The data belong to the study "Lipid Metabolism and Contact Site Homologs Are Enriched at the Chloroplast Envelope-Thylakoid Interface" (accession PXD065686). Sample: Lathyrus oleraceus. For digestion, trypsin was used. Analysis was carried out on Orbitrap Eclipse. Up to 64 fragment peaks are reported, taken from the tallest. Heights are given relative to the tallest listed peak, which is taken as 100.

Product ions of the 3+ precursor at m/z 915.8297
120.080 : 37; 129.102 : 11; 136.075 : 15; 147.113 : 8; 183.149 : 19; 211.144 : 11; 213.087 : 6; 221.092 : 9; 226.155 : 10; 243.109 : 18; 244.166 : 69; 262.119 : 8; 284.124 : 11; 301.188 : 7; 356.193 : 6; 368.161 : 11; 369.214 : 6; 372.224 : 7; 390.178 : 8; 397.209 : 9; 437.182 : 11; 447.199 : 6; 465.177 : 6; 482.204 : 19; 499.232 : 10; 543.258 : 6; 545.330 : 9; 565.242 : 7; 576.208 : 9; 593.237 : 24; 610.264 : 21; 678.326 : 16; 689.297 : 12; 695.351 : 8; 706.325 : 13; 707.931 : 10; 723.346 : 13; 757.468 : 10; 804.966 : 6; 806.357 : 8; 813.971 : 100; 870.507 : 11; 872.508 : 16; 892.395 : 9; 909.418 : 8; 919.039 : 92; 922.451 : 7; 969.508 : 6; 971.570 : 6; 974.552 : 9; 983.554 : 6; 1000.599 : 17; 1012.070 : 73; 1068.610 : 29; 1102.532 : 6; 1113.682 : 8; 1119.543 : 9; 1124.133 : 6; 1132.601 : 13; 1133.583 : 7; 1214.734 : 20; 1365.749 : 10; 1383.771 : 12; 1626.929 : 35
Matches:
#1 YGFNQIGEPLPDTVTLKDVITSLPK: 99%
Mods: none | Chemical formula: C126H201N29O39 | Monoisotopic mass: 2744.4636 Da | Explained intensity: 83% | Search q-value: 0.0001 | Residues whose order the peaks leave open: Y1-G2, P11-D12, T13-V14, D18-I20, T21-L23
Identified fragments:
y15(2+): 813.971
y17(2+): 919.039
y19(2+): 1012.070
y2: 244.166
imm(F): 120.080
y15: 1626.929
y20(2+): 1068.610
b5-NH3: 593.237
b5: 610.264
y11: 1214.734
int. PL-CO: 183.149
b4: 482.204
int. NQ: 243.109
y9: 1000.599
y8: 872.508
imm(Y): 136.075
b6: 723.346
b6-NH3: 706.325
int. GEP: 284.124
int. PL: 211.144
y1-H2O: 129.102
y16(2+): 870.507
b3: 368.161
y2-H2O: 226.155
y13(2+): 707.931
b8-NH3: 892.395
b10: 1119.543
y5: 545.330
y18-H2O(2+): 974.552
b2: 221.092
int. IGEP: 397.209
a6: 695.351
int. FNQ: 390.178
b8: 909.418
int. FN: 262.119
y10: 1113.682
y1: 147.113
int. NQI: 356.193
y18(2+): 983.554
y15-H2O(2+): 804.966
int. PD: 213.087
b4-NH3: 465.177
int. GFNQ: 447.199
y21-NH3(2+): 1124.133
b10-NH3: 1102.532